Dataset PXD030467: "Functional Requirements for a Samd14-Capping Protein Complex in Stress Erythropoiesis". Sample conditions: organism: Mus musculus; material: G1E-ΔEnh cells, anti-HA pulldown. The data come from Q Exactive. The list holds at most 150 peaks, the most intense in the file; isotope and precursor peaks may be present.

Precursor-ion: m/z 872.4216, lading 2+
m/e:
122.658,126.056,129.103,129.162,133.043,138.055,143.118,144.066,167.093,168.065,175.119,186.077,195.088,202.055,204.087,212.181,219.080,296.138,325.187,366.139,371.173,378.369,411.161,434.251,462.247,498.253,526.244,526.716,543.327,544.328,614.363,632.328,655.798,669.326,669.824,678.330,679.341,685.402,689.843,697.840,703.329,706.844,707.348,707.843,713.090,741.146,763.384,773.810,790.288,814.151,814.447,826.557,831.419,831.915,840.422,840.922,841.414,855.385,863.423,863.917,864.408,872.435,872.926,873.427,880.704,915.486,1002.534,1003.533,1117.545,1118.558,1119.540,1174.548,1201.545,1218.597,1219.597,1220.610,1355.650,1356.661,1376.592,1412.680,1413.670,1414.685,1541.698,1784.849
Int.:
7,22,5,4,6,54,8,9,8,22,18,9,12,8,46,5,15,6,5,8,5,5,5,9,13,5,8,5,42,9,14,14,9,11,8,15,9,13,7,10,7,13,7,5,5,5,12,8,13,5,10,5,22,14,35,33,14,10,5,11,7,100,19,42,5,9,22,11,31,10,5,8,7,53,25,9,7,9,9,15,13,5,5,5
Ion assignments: {"175.12": "y1", "543.33": "y5", "614.36": "y6", "685.40": "y7", "814.45": "y8", "915.49": "y9", "1002.53": "y10", "1117.55": "y11", "1218.60": "y12", "1355.65": "y13", "678.33": "y13 2+", "1412.68": "y14", "706.84": "y14 2+", "763.38": "y15 2+", "219.08": "b2", "526.24": "b5", "669.33": "y13-H2O 2+", "697.84": "y14-H2O 2+", "325.19": "b4-CH4SO", "371.17": "b4-H2O", "462.25": "b5-CH4SO", "498.25": "a5", "840.42": "prec-CH4SO 2+", "863.42": "prec-H2O 2+", "863.92": "prec-NH3 2+", "167.09": "int GH-CO", "195.09": "int GH", "296.14": "int GHT", "411.16": "int GHTD", "544.33": "y5 13C", "669.82": "y13-H2O 2+ 13C", "707.35": "y14 2+ 13C", "707.84": "y14 2+ 13C2", "840.92": "prec-CH4SO 2+ 13C", "841.41": "prec-CH4SO 2+ 13C2", "864.41": "prec-NH3 2+ 13C", "1003.53": "y10 13C", "1118.56": "y11 13C", "1219.60": "y12 13C", "1220.61": "y12 13C2", "1356.66": "y13 13C", "1413.67": "y14 13C", "1414.69": "y14 13C2"}
Putative IDs:
- AM[Oxidation]IGHTDSTEAAPGTIR	99%
Elemental formula: C71H118N22O27S | Monoisotopic mass: 1742.8257 Da | Precursor mass error: +1.7 ppm | Bond coverage: 12 of 16